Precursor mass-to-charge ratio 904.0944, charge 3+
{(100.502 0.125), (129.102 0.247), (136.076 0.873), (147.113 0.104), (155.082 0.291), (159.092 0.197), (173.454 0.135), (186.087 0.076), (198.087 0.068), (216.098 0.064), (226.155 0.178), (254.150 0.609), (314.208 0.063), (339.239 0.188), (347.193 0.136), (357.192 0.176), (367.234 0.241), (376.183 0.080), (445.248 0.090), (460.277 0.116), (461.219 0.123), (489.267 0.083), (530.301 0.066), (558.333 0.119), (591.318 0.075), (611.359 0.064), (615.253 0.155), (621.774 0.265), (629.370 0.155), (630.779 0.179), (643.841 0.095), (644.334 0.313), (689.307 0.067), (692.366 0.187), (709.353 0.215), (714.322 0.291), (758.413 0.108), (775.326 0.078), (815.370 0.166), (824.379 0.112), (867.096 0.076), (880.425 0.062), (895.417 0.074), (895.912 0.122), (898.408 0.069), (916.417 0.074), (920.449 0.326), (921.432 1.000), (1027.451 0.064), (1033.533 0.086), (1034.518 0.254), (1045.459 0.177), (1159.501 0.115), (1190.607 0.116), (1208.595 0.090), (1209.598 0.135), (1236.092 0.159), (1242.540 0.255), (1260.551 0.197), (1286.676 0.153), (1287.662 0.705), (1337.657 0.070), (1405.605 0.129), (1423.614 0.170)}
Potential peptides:
1) ANYEHVTTENTYPGVLPN(deam)GYLNDK (prob. 0.99)
Mods: deamidation on N18
Chemical formula: C120H176N30O42
Theoretical neutral mass: 2709.2558 Da
Bonds covered: 17 of 23
Precursor neutral mass: 2709.261 Da
Residues the ladder does not order: A1-N2, Y3-H5, G14-V15, G19-Y20, N22-D23
Peak annotations:
921.432 → y8
136.076 → imm(Y)
1287.662 → y12
254.150 → internal PGV
644.334 → y12^2
714.322 → b6
155.082 → internal PG
621.774 → b11-H2O^2
1242.540 → b11-H2O
1034.518 → y9
129.102 → y1-H2O
367.234 → internal PGVL
709.353 → y6
1260.551 → b11
630.779 → b11^2
1045.459 → b9
1423.614 → b12
815.370 → b7
615.253 → b5
1405.605 → b12-H2O
461.219 → y8^2
895.912 → b16^2+i
1190.607 → y11
1159.501 → b10
824.379 → y7
147.113 → y1
489.267 → y4
376.183 → y3
186.087 → b2
895.417 → b16^2
916.417 → b8
198.087 → internal NT-H2O
1027.451 → b9-H2O
216.098 → internal NT

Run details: Species listed for the study: Sulfurospirillum multivorans and Sulfurospirillum cavolei NBRC 109482. Peptides were generated by digestion with trypsin. How were the spectra acquired? On Orbitrap Fusion, using HCD.